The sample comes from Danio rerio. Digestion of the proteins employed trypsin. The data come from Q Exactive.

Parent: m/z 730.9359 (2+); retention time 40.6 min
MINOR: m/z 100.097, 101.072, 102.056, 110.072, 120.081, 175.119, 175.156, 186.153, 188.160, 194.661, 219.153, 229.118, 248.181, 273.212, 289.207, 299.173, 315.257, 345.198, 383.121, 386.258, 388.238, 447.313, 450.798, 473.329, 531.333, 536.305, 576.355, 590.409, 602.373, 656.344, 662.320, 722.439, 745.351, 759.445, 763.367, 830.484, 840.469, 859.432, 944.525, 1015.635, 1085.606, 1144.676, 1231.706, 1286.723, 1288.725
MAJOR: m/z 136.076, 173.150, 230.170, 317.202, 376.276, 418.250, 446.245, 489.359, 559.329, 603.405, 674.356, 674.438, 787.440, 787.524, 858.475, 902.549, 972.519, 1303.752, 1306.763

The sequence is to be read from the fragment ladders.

At charge 2+, a precursor m/z of 730.9359 gives a neutral mass of 1459.857 Da.

The y series goes from the C-terminus, and its starting value is water plus a proton (19.018):
y1 376.276: +357.258 = K(+229.16)
y2 489.359: +113.083 = L/I
y3 603.405: +114.046 = N
y4 674.438: +71.033 = A
y5 787.524: +113.086 = L/I
y6 902.549: +115.025 = D
y7 1015.635: +113.086 = L/I
y8 1144.676: +129.041 = E
Delta (MH+ - last y): 316.19 = S with the terminal +229.16

Reading from the N-terminal end, the b series starts at a proton (1.007):
b1 317.202: +316.195 = S with the terminal +229.16
b2 446.245: +129.043 = E
b3 559.329: +113.084 = L/I
b4 674.356: +115.027 = D
b5 787.440: +113.084 = L/I
b6 858.475: +71.035 = A
b7 972.519: +114.044 = N
b8 1085.606: +113.087 = L/I
From the last b ion to the whole peptide (MH+, less water): 357.25 = K(+229.16)

Record: peptide [TMT6plex]-SEIDLANIK[TMT6plex], matched; mass 1459.865 Da, calculated. These steps cannot tell L from I.

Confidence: 0.99
Assigned peaks: 102.056 -> imm E | 229.118 -> int. ID | 230.170 -> whole tag | 289.207 -> a1 | 299.173 -> int. LAN | 317.202 -> b1 | 376.276 -> y1 | 418.250 -> a2 | 446.245 -> b2 | 489.359 -> y2 | 531.333 -> a3 | 559.329 -> b3 | 603.405 -> y3 | 656.344 -> b4-H2O | 674.356 -> b4 | 674.438 -> y4 | 759.445 -> a5 | 787.440 -> b5 | 787.524 -> y5 | 830.484 -> a6 | 840.469 -> b6-H2O | 858.475 -> b6 | 902.549 -> y6 | 944.525 -> a7 | 972.519 -> b7 | 1015.635 -> y7 | 1085.606 -> b8 | 1144.676 -> y8